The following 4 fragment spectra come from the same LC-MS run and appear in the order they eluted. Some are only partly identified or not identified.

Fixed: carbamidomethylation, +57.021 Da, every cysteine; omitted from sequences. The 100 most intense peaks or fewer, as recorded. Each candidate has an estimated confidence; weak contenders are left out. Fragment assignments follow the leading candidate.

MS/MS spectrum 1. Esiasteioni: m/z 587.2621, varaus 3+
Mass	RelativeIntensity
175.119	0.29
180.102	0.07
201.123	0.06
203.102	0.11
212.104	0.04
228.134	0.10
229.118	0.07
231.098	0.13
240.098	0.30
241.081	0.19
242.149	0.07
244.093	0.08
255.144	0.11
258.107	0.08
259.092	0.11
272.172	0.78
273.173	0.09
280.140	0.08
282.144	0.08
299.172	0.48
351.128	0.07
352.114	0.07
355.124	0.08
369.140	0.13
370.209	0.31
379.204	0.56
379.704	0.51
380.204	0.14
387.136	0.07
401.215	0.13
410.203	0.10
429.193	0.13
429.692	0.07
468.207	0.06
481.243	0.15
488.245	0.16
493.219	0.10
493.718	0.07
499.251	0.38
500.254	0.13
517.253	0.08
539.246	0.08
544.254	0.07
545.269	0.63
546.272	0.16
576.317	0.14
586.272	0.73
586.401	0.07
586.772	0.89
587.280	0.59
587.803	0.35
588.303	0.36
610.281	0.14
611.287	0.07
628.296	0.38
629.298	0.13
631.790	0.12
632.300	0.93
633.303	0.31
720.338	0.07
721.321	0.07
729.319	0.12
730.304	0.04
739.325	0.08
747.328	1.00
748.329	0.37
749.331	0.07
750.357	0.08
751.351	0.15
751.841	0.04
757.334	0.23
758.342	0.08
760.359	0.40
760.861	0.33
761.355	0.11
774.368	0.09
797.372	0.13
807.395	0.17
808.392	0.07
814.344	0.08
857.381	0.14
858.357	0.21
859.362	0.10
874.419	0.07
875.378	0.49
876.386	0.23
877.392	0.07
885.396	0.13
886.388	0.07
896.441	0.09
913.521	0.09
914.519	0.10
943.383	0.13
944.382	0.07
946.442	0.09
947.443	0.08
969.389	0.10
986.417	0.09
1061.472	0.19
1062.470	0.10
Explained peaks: 175.119: y1 +R, 272.172: y2 +P, 401.215: y3 +E, 488.245: y4 +S, 545.269: y5 +G, 632.300: y6 +S, 747.328: y7 +D, 875.378: y8 +Q, 228.134: b2 +[Acetyl]-KG, 299.172: b3 +A, 370.209: b4 +A, 499.251: b5 +E, 628.296: b6 +E, 757.334: b7 +E, 885.396: b8 +Q, 255.144: y2-NH3, 729.319: y7-H2O, 730.304: y7-NH3, 857.381: y8-H2O, 858.357: y8-NH3, 429.193: y8-H2O++, 986.417: y9-NH3, 493.219: y9-H2O++, 282.144: b3-NH3, 481.243: b5-H2O, 610.281: b6-H2O, 739.325: b7-H2O, 231.098: int. EE-CO, 240.098: int. EQ-H2O, 241.081: int. EE-H2O, 244.093: int. QD, 258.107: int. EQ, 259.092: int. EE, 273.173: y2 iso1, 429.692: y8-H2O++ iso1, 493.718: y9-H2O++ iso1, 500.254: b5 iso1, 546.272: y5 iso1, 611.287: b6-H2O iso1, 629.298: b6 iso1, 633.303: y6 iso1, 748.329: y7 iso1, 749.331: y7 iso2, 758.342: b7 iso1, 859.362: y8-NH3 iso1, 876.386: y8 iso1, 877.392: y8 iso2
Top hit: [Acetyl]-KGAAEEEQQDSGSEPR
Reliability: near certain, 99%
Formula: C69H110N22O32
Protein match: Probable ATP-dependent RNA helicase DDX41 (DDX41, Q9UJV9)
Position in protein: 56-71
Precursor neutral mass: 1758.764 Da
Stretches of unproven order: K1-G2

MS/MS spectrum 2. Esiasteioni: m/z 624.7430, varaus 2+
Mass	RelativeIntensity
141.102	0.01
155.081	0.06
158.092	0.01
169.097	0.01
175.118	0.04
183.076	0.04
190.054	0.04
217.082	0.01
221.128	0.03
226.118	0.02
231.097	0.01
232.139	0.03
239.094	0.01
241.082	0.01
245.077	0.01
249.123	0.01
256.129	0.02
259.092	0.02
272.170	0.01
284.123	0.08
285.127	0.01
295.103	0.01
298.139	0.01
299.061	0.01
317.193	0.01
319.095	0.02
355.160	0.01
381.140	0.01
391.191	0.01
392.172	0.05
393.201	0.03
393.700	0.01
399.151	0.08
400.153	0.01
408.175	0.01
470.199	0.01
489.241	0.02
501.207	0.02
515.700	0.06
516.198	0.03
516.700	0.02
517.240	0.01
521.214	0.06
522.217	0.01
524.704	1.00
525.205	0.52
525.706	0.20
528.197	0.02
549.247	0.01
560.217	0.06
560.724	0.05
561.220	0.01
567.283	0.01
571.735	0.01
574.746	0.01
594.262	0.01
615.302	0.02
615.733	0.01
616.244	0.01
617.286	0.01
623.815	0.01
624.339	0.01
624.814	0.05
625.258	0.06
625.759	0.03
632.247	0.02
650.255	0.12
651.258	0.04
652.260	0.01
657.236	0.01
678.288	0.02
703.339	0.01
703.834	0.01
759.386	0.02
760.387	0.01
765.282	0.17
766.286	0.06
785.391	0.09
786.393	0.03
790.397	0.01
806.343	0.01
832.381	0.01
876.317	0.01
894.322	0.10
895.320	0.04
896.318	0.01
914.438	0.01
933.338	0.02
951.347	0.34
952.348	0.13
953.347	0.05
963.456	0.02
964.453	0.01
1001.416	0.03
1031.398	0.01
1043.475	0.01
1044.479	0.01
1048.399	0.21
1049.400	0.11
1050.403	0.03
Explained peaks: 175.118: y1 +R, 232.139: y2 +G, 392.172: y3 +C, 521.214: y4 +E, 650.255: y5 +E, 765.282: y6 +D, 894.322: y7 +E, 951.347: y8 +G, 1048.399: y9 +P, 524.704: y9++, 560.217: y10++ +A, 298.139: b3 +[Acetyl]-SAP, 355.160: b4 +G, 158.092: y1-NH3, 632.247: y5-H2O, 876.317: y7-H2O, 933.338: y8-H2O, 515.700: y9-H2O++, 183.076: b2-H2O, 615.733: precursor-H2O++, 141.102: int. AP-CO, 155.081: int. PG, 169.097: int. AP, 217.082: int. ED-CO, 226.118: int. APG, 231.097: int. EE-CO, 241.082: int. EE-H2O, 245.077: int. ED, 259.092: int. EE, 284.123: int. PGE, 399.151: int. PGED, 657.236: int. PGEDEE, 285.127: int. PGE iso1, 400.153: int. PGED iso1, 516.198: y9-H2O++ iso1, 516.700: y9-H2O++ iso2, 522.217: y4 iso1, 525.205: y9++ iso1, 525.706: y9++ iso2, 651.258: y5 iso1, 652.260: y5 iso2, 766.286: y6 iso1, 895.320: y7 iso1, 896.318: y7 iso2, 952.348: y8 iso1, 953.347: y8 iso2, 1049.400: y9 iso1, 1050.403: y9 iso2
Top hit: [Acetyl]-SAPGEDEECGR
Reliability: near certain, 99%
Formula: C47H73N15O23S
Protein match: Sortilin (SORT1, Q99523)
Position in protein: 78-88
Precursor neutral mass: 1247.471 Da
Stretches of unproven order: none

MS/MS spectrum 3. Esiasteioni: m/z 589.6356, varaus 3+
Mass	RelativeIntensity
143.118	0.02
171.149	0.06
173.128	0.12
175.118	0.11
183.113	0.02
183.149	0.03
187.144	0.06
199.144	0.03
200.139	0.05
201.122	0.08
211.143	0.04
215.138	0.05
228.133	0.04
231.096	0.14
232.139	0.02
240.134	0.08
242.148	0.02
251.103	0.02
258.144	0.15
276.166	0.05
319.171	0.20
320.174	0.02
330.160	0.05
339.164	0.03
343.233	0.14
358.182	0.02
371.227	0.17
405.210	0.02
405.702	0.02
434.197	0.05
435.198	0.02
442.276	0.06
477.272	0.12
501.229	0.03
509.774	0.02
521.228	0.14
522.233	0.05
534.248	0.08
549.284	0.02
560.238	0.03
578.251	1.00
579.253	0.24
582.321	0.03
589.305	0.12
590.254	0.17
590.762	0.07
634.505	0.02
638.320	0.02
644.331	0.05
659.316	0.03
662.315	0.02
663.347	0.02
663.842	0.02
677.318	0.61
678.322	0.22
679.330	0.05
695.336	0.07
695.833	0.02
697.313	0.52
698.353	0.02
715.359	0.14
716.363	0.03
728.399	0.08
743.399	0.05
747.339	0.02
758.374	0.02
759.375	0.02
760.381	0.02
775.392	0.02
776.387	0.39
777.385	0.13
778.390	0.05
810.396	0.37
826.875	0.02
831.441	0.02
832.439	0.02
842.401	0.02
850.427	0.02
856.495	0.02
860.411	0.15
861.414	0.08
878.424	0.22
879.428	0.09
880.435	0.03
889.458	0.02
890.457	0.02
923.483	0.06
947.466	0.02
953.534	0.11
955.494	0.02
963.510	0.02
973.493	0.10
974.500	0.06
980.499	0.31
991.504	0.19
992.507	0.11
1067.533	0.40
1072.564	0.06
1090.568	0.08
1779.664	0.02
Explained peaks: 175.118: y1 +R, 232.139: y2 +G, 319.171: y3 +S, 434.197: y4 +D, 521.228: y5 +S, 578.251: y6 +G, 677.318: y7 +V, 339.164: y7++, 776.387: y8 +V, 715.359: b7, 358.182: b7++, 878.424: b8 +Y, 991.504: b9 +I, 1090.568: b10 +V, 560.238: y6-H2O, 330.160: y7-H2O++, 758.374: y8-H2O, 582.321: b6-H2O, 860.411: b8-H2O, 973.493: b9-H2O, 1072.564: b10-H2O, 759.375: b15-H2O++, 850.427: a8, 963.510: a9, 171.149: int. VV-CO, 199.144: int. VV, 320.174: y3 iso1, 435.198: y4 iso1, 522.233: y5 iso1, 579.253: y6 iso1, 678.322: y7 iso1, 679.330: y7 iso2, 716.363: b7 iso1, 777.385: y8 iso1, 778.390: y8 iso2, 861.414: b8-H2O iso1, 879.428: b8 iso1, 880.435: b8 iso2, 974.500: b9-H2O iso1, 992.507: b9 iso1
Top hit: [Acetyl]-LTGGTKDYIVVGSDSGR
Reliability: likely, 75%
Alternative assignments: LTGGTK[Acetyl]DYIVVGSDSGR, long shot, 20%
Protein match: Splicing factor 3B subunit 3 (SF3B3, Q15393)
Position in protein: 70-86
Precursor neutral mass: 1765.885 Da

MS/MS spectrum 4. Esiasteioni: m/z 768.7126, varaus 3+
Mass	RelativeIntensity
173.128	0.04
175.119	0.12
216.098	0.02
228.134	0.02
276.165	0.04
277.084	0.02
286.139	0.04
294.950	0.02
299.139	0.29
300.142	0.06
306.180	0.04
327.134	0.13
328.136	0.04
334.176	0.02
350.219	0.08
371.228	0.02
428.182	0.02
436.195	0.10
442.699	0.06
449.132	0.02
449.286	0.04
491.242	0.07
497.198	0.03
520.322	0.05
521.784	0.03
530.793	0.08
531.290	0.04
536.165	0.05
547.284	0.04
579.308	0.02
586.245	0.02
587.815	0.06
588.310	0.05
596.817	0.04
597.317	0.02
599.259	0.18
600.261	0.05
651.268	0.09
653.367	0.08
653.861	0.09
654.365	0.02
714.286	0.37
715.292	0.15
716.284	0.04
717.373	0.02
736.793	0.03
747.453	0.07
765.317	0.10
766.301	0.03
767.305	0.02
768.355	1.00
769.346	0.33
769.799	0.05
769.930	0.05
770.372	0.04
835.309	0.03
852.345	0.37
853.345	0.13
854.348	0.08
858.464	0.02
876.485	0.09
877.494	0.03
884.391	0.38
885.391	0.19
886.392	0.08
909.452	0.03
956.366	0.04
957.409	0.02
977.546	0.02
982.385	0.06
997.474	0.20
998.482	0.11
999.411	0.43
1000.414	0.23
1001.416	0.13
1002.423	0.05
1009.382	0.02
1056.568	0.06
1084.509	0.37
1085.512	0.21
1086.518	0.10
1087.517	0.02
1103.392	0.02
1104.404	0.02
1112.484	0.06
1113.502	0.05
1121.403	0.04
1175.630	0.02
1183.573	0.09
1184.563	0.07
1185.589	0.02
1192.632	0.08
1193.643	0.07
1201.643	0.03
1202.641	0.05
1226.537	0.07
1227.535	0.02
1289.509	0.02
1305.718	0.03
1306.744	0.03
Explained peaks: 175.119: y1 +R, 491.242: y4 +GCV, 651.268: y5 +C, 765.317: y6 +N, 852.345: y7 +S, 999.411: y8 +F, 1112.484: y9 +I, 1226.537: y10 +N, 350.219: b3 +VIH, 449.286: b4 +V, 520.322: b5 +A, 747.453: b7 +GK[Acetyl], 876.485: b8 +E, 977.546: b9 +T, 1192.632: b11 +TN, 596.817: b11++, 1305.718: b12 +I, 653.367: b12++, 835.309: y7-NH3, 982.385: y8-NH3, 884.391: y15-NH3++, 530.793: b10-H2O++, 587.815: b11-H2O++, 216.098: int. TN, 228.134: int. GK[Acetyl], 531.290: b10-H2O++ iso1, 597.317: b11++ iso1, 853.345: y7 iso1, 854.348: y7 iso2, 877.494: b8 iso1, 1000.414: y8 iso1, 1001.416: y8 iso2, 1002.423: y8 iso3, 1193.643: b11 iso1, 1227.535: y10 iso1
Top hit: VIHVAGK[Acetyl]ETTNIFSNCGCVR
Reliability: near certain, 99%
Formula: C97H158N30O31S2
Protein match: Ataxin-10 (ATXN10, Q9UBB4)
Position in protein: 339-358
Precursor neutral mass: 2303.116 Da
Stretches of unproven order: V1-H3, G6-K7, G17-V19

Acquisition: organism=Homo sapiens. A COFRADIC protocol is applied to enrich ubiquitinated peptides from a native human Jurkat cell lysate and map endogenous ubiquitination sites without tagged ubiquitin or remnant antibodies. A single lysate was processed and its COFRADIC fractions were analysed separately by LC-MS/MS. Protein amino groups acetylated, ubiquitin removed by USP2 catalytic core, freed lysine amines chemically tagged; ubiquitinated peptides isolated by COFRADIC fractionation; LC-MS/MS on Q Exactive. Experimental condition: run type: fraction series; strain: Jurkat; material: cell lysate; extract: ubiquitinated peptides (COFRADIC enrichment); method: Q Exactive. Digestion enzyme: trypsin. The peptide ions were fragmented by HCD.